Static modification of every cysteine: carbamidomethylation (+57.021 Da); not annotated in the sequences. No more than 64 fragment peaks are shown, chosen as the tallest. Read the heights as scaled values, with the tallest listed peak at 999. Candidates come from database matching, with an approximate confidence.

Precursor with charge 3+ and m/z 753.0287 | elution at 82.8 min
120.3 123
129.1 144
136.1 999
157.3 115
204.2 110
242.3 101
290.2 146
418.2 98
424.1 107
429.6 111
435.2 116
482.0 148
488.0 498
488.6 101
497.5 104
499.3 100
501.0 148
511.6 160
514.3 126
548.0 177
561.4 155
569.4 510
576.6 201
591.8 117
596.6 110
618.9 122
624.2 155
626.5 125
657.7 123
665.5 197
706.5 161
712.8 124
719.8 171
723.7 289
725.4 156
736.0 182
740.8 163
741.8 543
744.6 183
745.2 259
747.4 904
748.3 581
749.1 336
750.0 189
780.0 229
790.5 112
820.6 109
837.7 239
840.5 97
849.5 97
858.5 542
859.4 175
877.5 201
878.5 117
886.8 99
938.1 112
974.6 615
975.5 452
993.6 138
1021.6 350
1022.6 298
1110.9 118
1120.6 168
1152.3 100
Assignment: CPVPEGAFYVYPSCAELIGK
Estimated probability: 0.90
Elemental formula: C103H153N23O30S2; Theoretical neutral mass: 2256.0595 Da; Explained intensity: 45%; Backbone bonds with an ion: 7 of 19; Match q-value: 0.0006; Observed mass: 2256.064 Da; Order not fixed by the main ion series: C1-F8, C14-I18, G19-K20
Assignments:
mz,ion
204.2,y2
790.5,y7
877.5,y8
974.6,y9
488.0,y9^2+
569.4,y10^2+
618.9,y11^2+
858.5,b8
1021.6,b9
1120.6,b10
129.1,y1-18
840.5,b8-18
725.4,b13-18^2+
747.4,prec-18^3+
120.3,imm. F
136.1,imm. Y
859.4,b8 isotope
878.5,y8 isotope
975.5,y9 isotope

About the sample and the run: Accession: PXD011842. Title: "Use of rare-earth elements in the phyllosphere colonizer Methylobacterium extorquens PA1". The biological source of the sample is Methylorubrum extorquens PA1. Recorded for this sample: strain: PA1; material: bacterial cells; setting: in planta (Arabidopsis thaliana phyllosphere). Proteins were proteolysed with trypsin. Run on Orbitrap Fusion, fragmented with HCD. Expect fragment mass errors of up to 0.5 m/z.